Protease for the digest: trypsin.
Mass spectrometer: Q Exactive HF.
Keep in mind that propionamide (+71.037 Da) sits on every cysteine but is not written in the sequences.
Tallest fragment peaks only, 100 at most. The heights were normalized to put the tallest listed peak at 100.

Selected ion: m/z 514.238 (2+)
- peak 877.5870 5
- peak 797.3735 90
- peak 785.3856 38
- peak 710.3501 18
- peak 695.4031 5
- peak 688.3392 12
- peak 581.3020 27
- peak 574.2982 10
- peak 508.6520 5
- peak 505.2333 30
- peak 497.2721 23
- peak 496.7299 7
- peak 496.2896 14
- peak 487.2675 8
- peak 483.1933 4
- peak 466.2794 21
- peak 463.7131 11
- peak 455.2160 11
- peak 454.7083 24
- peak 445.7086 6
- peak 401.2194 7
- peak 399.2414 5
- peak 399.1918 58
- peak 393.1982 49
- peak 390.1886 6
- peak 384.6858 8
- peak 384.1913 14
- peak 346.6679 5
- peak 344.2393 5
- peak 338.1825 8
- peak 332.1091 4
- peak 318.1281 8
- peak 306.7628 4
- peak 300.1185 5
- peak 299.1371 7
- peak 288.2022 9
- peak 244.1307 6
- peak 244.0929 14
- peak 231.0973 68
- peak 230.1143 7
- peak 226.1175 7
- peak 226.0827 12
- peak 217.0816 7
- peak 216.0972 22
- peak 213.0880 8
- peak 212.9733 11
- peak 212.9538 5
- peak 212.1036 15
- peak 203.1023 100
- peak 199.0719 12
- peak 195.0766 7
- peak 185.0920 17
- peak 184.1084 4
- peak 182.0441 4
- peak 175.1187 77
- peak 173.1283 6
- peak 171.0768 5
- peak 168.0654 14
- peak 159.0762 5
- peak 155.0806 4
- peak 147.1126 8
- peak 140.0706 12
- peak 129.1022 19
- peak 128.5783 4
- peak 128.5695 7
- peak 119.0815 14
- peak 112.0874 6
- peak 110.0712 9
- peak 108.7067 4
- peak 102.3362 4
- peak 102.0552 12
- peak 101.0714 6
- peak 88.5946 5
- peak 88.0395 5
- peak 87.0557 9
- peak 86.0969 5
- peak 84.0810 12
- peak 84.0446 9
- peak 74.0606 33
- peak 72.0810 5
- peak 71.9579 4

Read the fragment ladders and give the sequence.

Precursor m/z 514.238 at 2+ works out to 1026.461 Da neutral mass.

In the y series, reading runs from the C-terminus and begins at water plus a proton (19.018):
y1 175.1187: +156.1009 = R
y2 338.1825: +163.0638 = Y
y3 466.2794: +128.0969 = K
y4 581.3020: +115.0226 = D
y5 710.3501: +129.0481 = E
y6 797.3735: +87.0234 = S
MH+ - last y ion: 230.10 = a mass that would fit E + T, or M + V

b-ion ladder, read starting at the N-terminus, from a single proton (1.007):
b2 231.0973: +230.0900 = a mass that would fit E + T, or M + V
b3 318.1281: +87.0308 = S

What the steps support is (230.0900 Da)SEDKYR; they leave the rest open.

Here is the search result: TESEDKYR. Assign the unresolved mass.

230.0900 Da is TE, whose residues add up to 230.090.
Calculated mass 1026.462 Da; observed 1026.461 Da.

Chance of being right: 99%
Fragment matches: y1+ 175.1187, y2+ 338.1825, y3+ 466.2794, y4+ 581.3020, y5+ 710.3501, y6+ 797.3735, y6++ 399.1918, y7++ 463.7131, b2+ 231.0973, b3+ 318.1281, y5-H2O++ 346.6679, y6-H2O++ 390.1886, y7-H2O++ 454.7083, b2-H2O+ 213.0880, b3-H2O+ 300.1185, a1+ 74.0606, a2+ 203.1023, prec-H2O++ 505.2333, int. ES-H2O 199.0719, int. ES 217.0816, int. DK 244.1307, int. SED 332.1091, immonium E-H2O 84.0446, immonium K-NH3 84.0810, immonium D 88.0395, immonium E 102.0552, immonium R-NH3 112.0874